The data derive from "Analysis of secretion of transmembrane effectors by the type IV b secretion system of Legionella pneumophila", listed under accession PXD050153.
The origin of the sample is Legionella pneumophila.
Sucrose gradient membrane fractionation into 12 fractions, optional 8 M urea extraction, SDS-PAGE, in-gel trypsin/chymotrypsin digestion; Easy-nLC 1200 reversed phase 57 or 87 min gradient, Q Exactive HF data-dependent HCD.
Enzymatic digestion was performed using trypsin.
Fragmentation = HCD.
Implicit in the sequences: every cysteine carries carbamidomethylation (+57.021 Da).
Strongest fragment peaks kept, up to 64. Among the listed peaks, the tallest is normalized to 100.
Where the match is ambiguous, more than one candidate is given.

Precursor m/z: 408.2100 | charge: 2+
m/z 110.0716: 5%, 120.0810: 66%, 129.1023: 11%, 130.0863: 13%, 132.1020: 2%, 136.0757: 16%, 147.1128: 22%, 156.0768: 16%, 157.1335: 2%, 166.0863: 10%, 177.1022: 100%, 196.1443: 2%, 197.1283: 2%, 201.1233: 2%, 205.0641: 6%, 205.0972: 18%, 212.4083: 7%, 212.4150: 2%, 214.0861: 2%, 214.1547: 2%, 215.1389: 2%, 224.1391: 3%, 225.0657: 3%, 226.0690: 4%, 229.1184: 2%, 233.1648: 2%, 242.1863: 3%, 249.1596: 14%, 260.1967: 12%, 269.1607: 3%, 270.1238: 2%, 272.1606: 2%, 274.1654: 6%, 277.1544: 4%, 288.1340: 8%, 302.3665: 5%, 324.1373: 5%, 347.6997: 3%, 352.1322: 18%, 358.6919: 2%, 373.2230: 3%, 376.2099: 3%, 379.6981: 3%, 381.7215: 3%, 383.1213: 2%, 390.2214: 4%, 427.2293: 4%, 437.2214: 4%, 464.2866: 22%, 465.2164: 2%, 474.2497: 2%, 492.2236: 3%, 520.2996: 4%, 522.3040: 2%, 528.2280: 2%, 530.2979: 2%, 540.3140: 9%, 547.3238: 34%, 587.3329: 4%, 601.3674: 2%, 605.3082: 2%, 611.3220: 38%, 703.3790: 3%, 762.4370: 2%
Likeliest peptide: GFM[Oxidation]GFIK (confidence 95%)
Mods: oxidation on M3; Molecular formula: C39H58N8O9S; Calculated monoisotopic mass: 814.4047 Da; Matched intensity: 70%; Protein match: Cytochrome c oxidase subunit 1 (lpg2896, Q5ZRI5); Protein positions: 22-28; Residues the ladder does not order: G4-F5
Peak assignments: 147.1128 is y1; 260.1967 is y2; 464.2866 is y4; 611.3220 is y5; 379.6981 is y6^2; 205.0972 is b2; 352.1322 is b3; 129.1023 is y1-H2O; 130.0863 is y1-NH3; 242.1863 is y2-H2O; 547.3238 is y5-CH4SO; 347.6997 is y6-CH4SO^2; 288.1340 is b3-CH4SO; 492.2236 is b5-CH4SO; 605.3082 is b6-CH4SO; 177.1022 is a2; 324.1373 is a3; 376.2099 is prec-CH4SO^2; 205.0641 is int. M[Oxidation]G; 465.2164 is int. M[Oxidation]GFI; 120.0810 is imm. F